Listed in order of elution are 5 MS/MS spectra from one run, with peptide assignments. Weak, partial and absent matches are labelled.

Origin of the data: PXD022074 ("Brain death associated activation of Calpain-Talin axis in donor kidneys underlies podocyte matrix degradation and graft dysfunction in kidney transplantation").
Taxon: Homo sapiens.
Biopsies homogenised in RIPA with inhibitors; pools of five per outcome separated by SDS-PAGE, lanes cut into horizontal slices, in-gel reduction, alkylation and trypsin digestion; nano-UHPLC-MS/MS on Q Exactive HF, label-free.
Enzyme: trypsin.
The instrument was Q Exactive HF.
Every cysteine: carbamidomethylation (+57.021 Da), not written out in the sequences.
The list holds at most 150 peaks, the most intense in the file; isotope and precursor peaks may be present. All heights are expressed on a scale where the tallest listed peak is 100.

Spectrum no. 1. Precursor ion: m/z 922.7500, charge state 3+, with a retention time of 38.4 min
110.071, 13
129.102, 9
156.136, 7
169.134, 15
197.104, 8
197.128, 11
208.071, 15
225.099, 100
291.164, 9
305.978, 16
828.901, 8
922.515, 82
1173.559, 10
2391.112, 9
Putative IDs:
1) SHPVEDGGTDNPAFNHIELNSDQSGK selected as M+1 35%
2) SHPVEDGGTDN[Deamidated]PAFNHIELNSDQSGK 20%
3) anything else 45%
Precursor neutral mass: 2765.228 Da (M+1 peak)
Peak labels (best match): y3 (291.164), y15++ (828.901), b2 (225.099), y1-H2O (129.102), a2 (197.104), int. PV-CO (169.134), int. PV (197.128), immonium H (110.071)

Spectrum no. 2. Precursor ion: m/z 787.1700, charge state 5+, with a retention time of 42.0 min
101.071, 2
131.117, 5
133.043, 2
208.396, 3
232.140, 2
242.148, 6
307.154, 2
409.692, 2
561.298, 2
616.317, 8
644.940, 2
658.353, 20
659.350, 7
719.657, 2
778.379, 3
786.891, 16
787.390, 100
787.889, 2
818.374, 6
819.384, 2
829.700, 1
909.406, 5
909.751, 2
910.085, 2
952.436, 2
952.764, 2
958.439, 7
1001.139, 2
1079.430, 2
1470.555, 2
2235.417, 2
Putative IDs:
1) LQQEATEHATESEERFRGLEEGQAQAGQCPSLEGR selected as M+3 45%
2) anything else 55%
Precursor neutral mass: 3930.814 Da (M+3 peak)
Peak labels: y2 (232.140), y5 (561.298), y6 (658.353), y7 (818.374), y7++ (409.692), b2 (242.148), b25+++ (952.436), immonium Q (101.071), immonium C(cam) (133.043), y7 13C (819.384), b25+++ 13C (952.764)

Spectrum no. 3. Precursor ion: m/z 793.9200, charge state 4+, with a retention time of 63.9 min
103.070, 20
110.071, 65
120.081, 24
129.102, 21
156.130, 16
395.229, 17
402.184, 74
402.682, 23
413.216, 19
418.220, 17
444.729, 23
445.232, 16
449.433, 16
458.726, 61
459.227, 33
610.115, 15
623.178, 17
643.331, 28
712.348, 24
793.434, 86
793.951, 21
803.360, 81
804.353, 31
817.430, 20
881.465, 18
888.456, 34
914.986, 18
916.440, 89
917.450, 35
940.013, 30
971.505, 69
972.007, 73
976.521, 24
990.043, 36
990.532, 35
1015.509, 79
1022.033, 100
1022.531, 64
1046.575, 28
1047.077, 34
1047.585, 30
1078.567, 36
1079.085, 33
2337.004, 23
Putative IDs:
1) NFRPQCIVLTGGPM[Oxidation]TRPALLDITHAFTK selected as M+2 70%
2) NFRPQCIVLTGGP[Oxidation]MTRPALLDITHAFTK selected as M+2 10%
3) NFRPQCIVLTGGPMTRP[Oxidation]ALLDITHAFTK selected as M+2 10%
Organism: Homo sapiens
Precursor neutral mass: 3171.651 Da (M+2 peak)
Peak labels (best match): y3 (395.229), y19++ (1022.033), y20++ (1078.567), b3 (418.220), b5 (643.331), b6 (803.360), b6++ (402.184), b7 (916.440), b7++ (458.726), b8 (1015.509), y1-H2O (129.102), y19-CH4SO++ (990.043), y20-CH4SO++ (1046.575), immonium H (110.071), immonium F (120.081), b7++ 13C (459.227), b7 13C (917.450), y19++ 13C (1022.531), y20-CH4SO++ 13C (1047.077), y20-CH4SO++ 13C2 (1047.585)

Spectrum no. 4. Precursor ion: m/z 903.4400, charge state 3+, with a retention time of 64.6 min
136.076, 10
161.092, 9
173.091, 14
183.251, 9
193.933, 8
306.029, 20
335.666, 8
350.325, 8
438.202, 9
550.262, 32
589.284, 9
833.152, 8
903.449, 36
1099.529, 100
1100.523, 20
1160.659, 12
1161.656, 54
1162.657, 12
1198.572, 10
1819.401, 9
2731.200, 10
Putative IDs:
1) TSDSQYDALITSNLVPMYEEFRK selected as M+1 55%
2) anything else 45%
Precursor neutral mass: 2707.298 Da (M+1 peak)
Peak labels: y8 (1099.529), y8++ (550.262), y9 (1198.572), a2 (161.092), immonium Y (136.076), y8 13C (1100.523)

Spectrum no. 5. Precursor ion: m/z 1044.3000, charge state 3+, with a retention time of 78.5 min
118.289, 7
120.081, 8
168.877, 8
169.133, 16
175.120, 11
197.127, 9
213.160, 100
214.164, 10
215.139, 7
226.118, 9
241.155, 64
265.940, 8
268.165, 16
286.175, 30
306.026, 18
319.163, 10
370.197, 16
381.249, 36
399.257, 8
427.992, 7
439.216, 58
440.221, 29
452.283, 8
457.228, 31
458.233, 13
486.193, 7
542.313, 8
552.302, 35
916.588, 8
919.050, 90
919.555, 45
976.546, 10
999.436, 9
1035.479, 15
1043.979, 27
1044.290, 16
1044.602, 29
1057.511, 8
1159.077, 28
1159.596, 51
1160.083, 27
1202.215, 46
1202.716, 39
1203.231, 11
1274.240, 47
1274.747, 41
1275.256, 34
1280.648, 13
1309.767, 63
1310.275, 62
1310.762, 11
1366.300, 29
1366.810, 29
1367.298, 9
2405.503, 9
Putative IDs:
1) ALTLIAGSPLKIDLRPVLGEGVPILASFLR selected as M+1 60%
2) anything else 40%
Precursor neutral mass: 3129.878 Da (M+1 peak)
Peak labels: y1 (175.120), y17++ (919.050), y18++ (976.546), y22++ (1202.215), y24++ (1274.240), y25++ (1309.767), y26++ (1366.300), b3 (286.175), b4 (399.257), b3-H2O (268.165), b4-H2O (381.249), immonium F (120.081), y17++ 13C (919.555), y22++ 13C (1202.716), y24++ 13C (1274.747), y24++ 13C2 (1275.256), y25++ 13C (1310.275), y26++ 13C (1366.810)